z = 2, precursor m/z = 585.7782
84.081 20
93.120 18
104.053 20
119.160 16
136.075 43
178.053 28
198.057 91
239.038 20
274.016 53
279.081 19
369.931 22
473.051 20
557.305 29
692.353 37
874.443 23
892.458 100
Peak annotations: {"692.353": "y8", "892.458": "y10", "279.081": "b2", "84.081": "imm K-NH3", "104.053": "imm M"}
Ranking:
1. M[+15.9949]MTVGGGSSSLK: 30%
2. MM[+15.9949]TVGGGSSSLK: 30%
These differ only in where the modification sits.
Measured neutral mass: 1169.542 Da

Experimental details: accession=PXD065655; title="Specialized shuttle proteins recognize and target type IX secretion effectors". The biological material was derived from Flavobacterium johnsoniae. Recorded for this sample: strain: CJ1827 (streptomycin-resistant derivative of ATCC 17061); material: cell lysate; medium: Casitone Yeast Extract (CYE); extract: anti-GFP co-immunoprecipitation after DSSO cross-linking. Cleaved with trypsin. For these measurements the instrument was Q Exactive Plus. These are deconvoluted peaks, so an ion of higher charge, the precursor included, can appear at its 1+ m/z.